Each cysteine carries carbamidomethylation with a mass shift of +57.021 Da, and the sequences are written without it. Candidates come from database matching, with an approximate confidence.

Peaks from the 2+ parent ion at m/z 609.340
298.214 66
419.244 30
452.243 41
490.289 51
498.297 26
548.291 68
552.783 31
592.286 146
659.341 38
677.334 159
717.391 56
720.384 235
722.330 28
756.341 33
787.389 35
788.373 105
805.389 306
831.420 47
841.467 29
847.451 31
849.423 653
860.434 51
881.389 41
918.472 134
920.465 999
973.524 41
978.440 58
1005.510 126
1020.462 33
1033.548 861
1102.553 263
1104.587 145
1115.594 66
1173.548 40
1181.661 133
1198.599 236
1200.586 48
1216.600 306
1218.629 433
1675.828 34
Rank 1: LALAEETLETK
How sure: secure
Elemental formula: C53H92N12O20
Share of listed intensity explained: 50%
Bonds covered: 7 of 10
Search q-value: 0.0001
Stretches of unproven order: E6-T7, E9-K11
Annotation:
| m/z | ion |
|---|---|
| 298.214 | b3 |
| 490.289 | y4 |
| 498.297 | b5 |
| 720.384 | y6 |
| 831.420 | y7-H2O |
| 841.467 | b8 |
| 849.423 | y7 |
| 920.465 | y8 |
| 1033.548 | y9 |
| 1104.587 | y10 |

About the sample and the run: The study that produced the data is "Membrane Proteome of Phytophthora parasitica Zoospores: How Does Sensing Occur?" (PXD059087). The sample derives from Phytophthora nicotianae. Recorded for this sample: material: zoospore flagella membrane fraction; time: zoospore stage; medium: V8 liquid medium, then 2% water agar for 7 days, zoospores released in water; extract: membrane-enriched (Mem-PER), SDS-PAGE gel band in-gel tryptic digest. Peptides were generated by digestion with trypsin. The mass spectrometer was timsTOF Pro.